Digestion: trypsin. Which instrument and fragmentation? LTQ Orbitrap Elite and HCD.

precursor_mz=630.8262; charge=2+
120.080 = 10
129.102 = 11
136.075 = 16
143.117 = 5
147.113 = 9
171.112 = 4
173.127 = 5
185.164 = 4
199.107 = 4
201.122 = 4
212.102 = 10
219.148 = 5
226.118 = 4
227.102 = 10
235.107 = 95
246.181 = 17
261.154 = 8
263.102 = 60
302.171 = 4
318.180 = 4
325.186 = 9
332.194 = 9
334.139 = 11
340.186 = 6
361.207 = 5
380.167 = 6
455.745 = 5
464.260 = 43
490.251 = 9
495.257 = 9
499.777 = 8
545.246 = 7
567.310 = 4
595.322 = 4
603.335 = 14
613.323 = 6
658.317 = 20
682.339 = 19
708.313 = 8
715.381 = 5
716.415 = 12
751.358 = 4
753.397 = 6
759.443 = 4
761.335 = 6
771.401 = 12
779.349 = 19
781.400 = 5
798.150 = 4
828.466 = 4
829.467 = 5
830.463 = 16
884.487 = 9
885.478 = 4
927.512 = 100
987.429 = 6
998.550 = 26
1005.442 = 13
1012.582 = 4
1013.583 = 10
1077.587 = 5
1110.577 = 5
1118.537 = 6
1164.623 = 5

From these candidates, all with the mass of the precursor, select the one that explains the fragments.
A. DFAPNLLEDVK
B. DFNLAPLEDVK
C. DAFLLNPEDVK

Answer: A

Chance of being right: 99%
Peak annotations:
120.080  F immonium
129.102  y1-18
147.113  y1
212.102  PN internal
235.107  a2
246.181  y2
263.102  b2
302.171  y5^2+
325.186  PNL internal
334.139  b3
361.207  y3
455.745  y8-17^2+
464.260  y8^2+
490.251  y4
499.777  y9^2+
567.310  PNLLE internal
603.335  y5
658.317  b6
682.339  PNLLED internal
716.415  y6
753.397  b7-18
771.401  b7
830.463  y7
927.512  y8
998.550  y9
Likely also present: HPYFYAPELLYYANK (3+), giving y2 261.154, y3 332.194, y4 495.257, b4 545.246, b5 708.313, b6 779.349, y7 884.487, b8 1005.442, y9 1110.577